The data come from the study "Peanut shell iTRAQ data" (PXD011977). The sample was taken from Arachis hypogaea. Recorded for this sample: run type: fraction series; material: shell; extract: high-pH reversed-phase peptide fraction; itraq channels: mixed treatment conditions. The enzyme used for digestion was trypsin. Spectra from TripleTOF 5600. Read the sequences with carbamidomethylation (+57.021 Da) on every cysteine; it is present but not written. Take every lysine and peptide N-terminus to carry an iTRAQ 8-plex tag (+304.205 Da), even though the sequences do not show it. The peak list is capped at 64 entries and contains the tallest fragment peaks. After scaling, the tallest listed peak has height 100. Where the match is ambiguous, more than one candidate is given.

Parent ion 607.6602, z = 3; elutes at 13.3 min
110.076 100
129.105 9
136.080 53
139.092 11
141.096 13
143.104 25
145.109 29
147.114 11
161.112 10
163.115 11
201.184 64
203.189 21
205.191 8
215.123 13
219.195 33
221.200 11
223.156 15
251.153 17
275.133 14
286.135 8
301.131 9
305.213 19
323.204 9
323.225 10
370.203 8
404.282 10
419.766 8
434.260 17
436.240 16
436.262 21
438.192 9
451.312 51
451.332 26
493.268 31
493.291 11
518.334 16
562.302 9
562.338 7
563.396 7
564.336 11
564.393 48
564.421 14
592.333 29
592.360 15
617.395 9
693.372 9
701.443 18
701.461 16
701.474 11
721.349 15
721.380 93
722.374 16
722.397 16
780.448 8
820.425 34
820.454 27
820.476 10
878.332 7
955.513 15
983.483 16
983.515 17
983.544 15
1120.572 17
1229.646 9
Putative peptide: TGEYVEHHLK - 0.98
PTMs: only the fixed ones | Molecular formula: C68[13C]14H129N21[15N]2O23 | Calculated mass: 1820.0042 Da | Explained intensity: 17% | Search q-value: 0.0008 | Measured neutral mass: 1819.959 Da | Order not shown by the fragments: T1-E3, Y4-E6
Matched peaks: 305.213 whole tag, 419.766 y4++, 451.312 y1+, 564.336 a3+, 564.393 y2+, 592.333 b3+, 701.461 y3+, 983.483 b6+, 1120.572 b7+